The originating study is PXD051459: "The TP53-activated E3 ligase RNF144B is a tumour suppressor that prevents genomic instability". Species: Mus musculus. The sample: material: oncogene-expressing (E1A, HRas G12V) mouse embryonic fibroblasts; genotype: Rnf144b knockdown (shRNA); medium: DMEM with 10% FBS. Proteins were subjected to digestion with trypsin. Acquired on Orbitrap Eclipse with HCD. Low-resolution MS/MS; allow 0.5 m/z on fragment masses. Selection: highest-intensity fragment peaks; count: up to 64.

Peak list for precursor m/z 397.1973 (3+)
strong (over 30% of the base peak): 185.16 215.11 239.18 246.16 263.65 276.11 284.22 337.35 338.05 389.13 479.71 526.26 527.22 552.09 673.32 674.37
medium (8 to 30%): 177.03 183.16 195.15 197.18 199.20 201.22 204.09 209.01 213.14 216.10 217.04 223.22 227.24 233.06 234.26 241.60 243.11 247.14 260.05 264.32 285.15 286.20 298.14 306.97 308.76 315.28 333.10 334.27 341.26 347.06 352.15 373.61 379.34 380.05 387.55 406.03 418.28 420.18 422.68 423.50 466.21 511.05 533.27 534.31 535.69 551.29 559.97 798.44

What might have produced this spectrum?
AC(cam)DGIFHLTR
Conf.: 99%

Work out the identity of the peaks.
389.13 (y3), 673.32 (y5), 526.26 (y4), 276.11 (y2), 263.65 (y4 2+), 337.35 (y5 2+), 479.71 (y8 2+), 204.09 (a2), 347.06 (b3), 559.97 (y9 2+)

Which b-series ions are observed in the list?
b3.

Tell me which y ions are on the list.
y2, y3, y4, y5, y8 and y9.